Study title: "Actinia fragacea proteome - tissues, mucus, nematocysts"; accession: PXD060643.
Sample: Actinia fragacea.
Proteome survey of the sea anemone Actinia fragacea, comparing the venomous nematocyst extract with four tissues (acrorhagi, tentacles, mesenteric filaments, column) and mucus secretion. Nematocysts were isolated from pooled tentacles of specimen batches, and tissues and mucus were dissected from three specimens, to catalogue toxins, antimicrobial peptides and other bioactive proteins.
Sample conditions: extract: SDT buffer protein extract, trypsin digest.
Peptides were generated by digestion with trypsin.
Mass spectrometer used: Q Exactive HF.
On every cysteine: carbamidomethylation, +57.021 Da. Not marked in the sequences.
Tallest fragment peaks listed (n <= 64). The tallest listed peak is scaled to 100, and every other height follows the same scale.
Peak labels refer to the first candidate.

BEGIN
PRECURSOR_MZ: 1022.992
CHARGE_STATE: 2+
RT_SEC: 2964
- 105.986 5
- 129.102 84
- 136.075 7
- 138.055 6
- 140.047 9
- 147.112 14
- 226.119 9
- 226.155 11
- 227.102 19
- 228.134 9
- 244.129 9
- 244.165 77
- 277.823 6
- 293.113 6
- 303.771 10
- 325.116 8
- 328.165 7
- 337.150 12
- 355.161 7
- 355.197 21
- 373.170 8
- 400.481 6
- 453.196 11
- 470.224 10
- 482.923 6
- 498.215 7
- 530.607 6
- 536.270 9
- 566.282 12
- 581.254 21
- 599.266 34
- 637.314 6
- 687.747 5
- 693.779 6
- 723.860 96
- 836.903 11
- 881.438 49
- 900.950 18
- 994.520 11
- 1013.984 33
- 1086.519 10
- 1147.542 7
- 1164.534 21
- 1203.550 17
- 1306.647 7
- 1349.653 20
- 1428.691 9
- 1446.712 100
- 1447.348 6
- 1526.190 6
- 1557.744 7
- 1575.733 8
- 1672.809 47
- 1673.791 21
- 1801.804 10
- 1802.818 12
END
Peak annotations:
147.112	y1
244.165	y2
536.270	y4
637.314	y5
881.438	y7
994.520	y8
1349.653	y11
1446.712	y12
723.860	y12^2+
1672.809	y14
900.950	y15^2+
373.170	b3
470.224	b4
599.266	b5
1164.534	b10
1801.804	b15
129.102	y1-H2O
226.155	y2-H2O
355.197	y3-H2O
1428.691	y12-H2O
1557.744	y13-H2O
355.161	b3-H2O
453.196	b4-NH3
581.254	b5-H2O
1013.984	p-H2O^2+
227.102	int. PE
244.129	int. DK
293.113	int. YE
566.282	int. PPEEI
136.075	Y immonium
1802.818	b15 M+1
Top hit: EDKPEPPEEIPFTYEPK (0.99)
Elemental formula: C94H137N19O32; Calculated monoisotopic mass: 2043.9677 Da; Matched intensity: 79%; Cleavages seen: 11 of 16; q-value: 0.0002; Protein: Glutamic acid-rich protein-like (LOC116293607, A0A6P8HPD5); Residues: 446-462; Precursor neutral mass: 2043.969 Da; Residues whose order the peaks leave open: E1-D2, P7-E9, P11-F12, Y14-E15